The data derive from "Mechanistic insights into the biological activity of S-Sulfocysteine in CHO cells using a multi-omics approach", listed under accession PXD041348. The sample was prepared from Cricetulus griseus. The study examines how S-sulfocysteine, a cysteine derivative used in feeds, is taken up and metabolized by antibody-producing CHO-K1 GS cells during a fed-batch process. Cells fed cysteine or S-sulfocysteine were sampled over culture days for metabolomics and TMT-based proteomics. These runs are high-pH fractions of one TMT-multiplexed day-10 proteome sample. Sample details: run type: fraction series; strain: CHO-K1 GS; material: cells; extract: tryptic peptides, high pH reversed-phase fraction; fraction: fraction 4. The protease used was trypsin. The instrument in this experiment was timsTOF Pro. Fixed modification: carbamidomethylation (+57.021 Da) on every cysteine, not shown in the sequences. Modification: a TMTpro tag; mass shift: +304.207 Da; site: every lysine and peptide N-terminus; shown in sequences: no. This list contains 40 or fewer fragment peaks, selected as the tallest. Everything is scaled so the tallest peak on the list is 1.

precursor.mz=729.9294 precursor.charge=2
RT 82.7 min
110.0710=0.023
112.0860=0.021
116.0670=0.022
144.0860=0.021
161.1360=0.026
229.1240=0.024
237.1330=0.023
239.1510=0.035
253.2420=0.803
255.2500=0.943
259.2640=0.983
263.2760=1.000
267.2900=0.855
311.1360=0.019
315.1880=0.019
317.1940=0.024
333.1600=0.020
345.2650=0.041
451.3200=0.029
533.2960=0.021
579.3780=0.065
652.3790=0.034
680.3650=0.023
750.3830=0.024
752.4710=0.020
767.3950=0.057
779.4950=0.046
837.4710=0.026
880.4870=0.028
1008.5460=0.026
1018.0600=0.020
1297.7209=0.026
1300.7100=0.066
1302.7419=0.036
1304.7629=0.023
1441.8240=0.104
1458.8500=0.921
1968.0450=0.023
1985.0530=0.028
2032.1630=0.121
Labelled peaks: 451.3200 y1, 533.2960 b2, 579.3780 y2, 652.3790 a3, 680.3650 b3, 750.3830 b4-NH3, 767.3950 b4, 779.4950 y4, 880.4870 b5, 1008.5460 b6, 1458.8500 precursor
ID: NNFSIQK (prob. 90%)
Elemental formula: C53[13C]14H109N13[15N]4O18 | Theoretical neutral mass: 1457.8488 Da | Backbone bonds with an ion: 5 of 6 | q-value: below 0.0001 | Observed mass: 1457.844 Da | Stretches of unproven order: N1-N2